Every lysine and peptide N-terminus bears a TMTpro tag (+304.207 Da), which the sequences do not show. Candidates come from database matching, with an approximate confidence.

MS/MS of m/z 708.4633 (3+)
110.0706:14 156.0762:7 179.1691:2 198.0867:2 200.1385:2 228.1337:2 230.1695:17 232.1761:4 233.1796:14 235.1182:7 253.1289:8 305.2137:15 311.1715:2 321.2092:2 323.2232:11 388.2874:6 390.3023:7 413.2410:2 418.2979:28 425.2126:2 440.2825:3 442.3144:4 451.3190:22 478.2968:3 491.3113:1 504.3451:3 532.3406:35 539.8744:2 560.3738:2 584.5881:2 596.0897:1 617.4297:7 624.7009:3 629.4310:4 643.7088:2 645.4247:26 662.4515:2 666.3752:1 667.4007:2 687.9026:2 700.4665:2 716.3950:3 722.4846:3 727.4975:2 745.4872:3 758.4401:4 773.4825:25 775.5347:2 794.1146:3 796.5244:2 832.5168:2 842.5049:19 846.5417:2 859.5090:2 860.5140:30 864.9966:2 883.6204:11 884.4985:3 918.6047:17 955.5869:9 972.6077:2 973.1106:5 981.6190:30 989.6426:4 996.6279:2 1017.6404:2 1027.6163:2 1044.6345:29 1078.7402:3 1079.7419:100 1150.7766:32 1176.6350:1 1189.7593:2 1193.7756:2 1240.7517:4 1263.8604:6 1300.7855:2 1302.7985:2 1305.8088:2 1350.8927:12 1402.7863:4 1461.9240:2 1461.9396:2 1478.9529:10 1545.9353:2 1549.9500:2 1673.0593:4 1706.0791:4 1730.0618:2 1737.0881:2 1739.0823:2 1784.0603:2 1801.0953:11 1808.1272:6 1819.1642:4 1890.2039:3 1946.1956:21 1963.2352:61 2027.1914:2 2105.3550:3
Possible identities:
1. LNIQSLAPVKK	confident
Precursor error: +1.0 ppm
Explained intensity: 57%
Backbone bonds with an ion: 9 of 10
Fragment annotation: internal-NI-CO 200.1385; internal-NI 228.1337; whole tag 305.2137; a1 390.3023; b1 418.2979; y2++ 442.3144; y1 451.3190; a2 504.3451; b2 532.3406; a3 617.4297; internal-PVK 629.4310; b3 645.4247; internal-APVK 700.4665; a4 745.4872; b4 773.4825; y9++ 796.5244; a5 832.5168; b5-H2O 842.5049; b5 860.5140; y2 883.6204; b6-H2O 955.5869; b7-NH3 1027.6163; b7 1044.6345; y4 1079.7419; y5 1150.7766; b9 1240.7517; y6 1263.8604; y7 1350.8927; y8-NH3 1461.9240; y8 1478.9529; b10 1673.0593; y10 1706.0791

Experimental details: Species: Mus musculus. Sample details: strain: C57BL/6J; genotype: wild type; mixed in run: ages 6, 15, 24 and 30 months. Cleaved with trypsin. Source instrument: Orbitrap Fusion Lumos.